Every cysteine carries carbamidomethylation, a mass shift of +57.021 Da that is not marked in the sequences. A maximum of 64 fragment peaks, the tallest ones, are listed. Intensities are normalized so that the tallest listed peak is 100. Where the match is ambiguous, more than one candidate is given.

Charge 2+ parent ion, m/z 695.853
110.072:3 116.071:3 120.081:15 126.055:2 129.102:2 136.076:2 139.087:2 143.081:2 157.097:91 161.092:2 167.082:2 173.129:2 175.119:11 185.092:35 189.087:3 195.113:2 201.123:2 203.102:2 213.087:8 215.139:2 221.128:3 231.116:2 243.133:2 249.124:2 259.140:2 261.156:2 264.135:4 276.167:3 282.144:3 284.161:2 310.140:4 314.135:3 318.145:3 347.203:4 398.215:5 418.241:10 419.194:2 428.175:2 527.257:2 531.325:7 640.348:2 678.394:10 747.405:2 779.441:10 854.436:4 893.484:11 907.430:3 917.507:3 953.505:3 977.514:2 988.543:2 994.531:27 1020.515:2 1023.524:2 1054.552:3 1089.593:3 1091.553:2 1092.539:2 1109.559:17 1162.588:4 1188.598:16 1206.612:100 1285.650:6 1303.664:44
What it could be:
- SPPDTNTFIAATR [99%]
Elemental formula: C60H95N17O21; Calculated monoisotopic mass: 1389.6888 Da; Matched intensity: 85%; Bond coverage: 12 of 12; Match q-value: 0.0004; Observed mass: 1389.691 Da
Explained peaks: 120.08 imm(F), 143.08 internal AA, 157.10 a2, 167.08 b2-18, 175.12 y1, 185.09 b2, 195.11 internal PP, 213.09 internal PD, 221.13 internal TF-28, 249.12 internal TF, 259.14 y2-17, 264.14 b3-18, 276.17 y2, 282.14 b3, 310.14 internal PPD, 314.14 internal PDT, 347.20 y3, 418.24 y4, 428.18 internal PDTN, 531.33 y5, 678.39 y6, 779.44 y7, 893.48 y8, 977.51 y9-17, 994.53 y9, 1091.55 y10-18, 1092.54 y10-17, 1109.56 y10, 1188.60 y11-18, 1206.61 y11, 1285.65 y12-18, 1303.66 y12

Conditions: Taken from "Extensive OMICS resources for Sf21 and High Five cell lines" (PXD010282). The study's record names Spodoptera frugiperda and Trichoplusia ni. The sample: strain: Sf21; material: cells; extract: tryptic peptides, high pH reversed-phase prefractionated; method: MaxQuant Andromeda peak list, HCD FTMS. Proteins were proteolysed with trypsin. Fragment m/z values are singly charged equivalents where a charge could be assigned, and as recorded otherwise.